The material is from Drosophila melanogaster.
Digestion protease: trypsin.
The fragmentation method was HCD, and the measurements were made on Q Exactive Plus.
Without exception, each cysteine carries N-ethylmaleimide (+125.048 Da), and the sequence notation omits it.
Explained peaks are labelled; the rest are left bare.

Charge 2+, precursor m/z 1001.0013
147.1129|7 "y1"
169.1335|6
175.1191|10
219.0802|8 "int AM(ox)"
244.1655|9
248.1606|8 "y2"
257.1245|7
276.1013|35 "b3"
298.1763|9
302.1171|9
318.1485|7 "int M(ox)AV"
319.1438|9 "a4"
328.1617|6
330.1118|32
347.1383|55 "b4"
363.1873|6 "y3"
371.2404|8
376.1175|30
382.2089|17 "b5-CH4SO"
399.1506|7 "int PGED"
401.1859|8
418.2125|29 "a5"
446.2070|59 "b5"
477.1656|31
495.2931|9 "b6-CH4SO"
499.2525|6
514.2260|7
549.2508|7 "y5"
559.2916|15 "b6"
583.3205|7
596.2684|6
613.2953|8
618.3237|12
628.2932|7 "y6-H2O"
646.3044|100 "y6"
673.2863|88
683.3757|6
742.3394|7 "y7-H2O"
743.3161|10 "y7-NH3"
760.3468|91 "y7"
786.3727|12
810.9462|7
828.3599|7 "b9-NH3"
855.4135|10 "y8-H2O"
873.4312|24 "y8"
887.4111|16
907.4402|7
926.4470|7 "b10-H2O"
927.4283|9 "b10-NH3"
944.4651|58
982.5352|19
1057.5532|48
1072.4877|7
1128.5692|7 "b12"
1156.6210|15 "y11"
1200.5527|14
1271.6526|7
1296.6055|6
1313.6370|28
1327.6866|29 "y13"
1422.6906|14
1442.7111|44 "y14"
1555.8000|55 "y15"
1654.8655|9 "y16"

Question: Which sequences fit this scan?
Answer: GAM(ox)AVIDGNVLAINPGEDTK
Probability correct: 99%

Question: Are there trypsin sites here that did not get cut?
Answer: None.

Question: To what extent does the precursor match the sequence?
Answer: Calculation gives m/z 1001.0015, hence an error of -0.2 ppm.

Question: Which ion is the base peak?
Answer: That's y6 at m/z 646.3044, in other words the last 6 residues (PGEDTK), charge 1+.

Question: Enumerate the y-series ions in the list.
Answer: y1, y2, y3, y5, y6, y7, y8, y11, y13, y14, y15 and y16.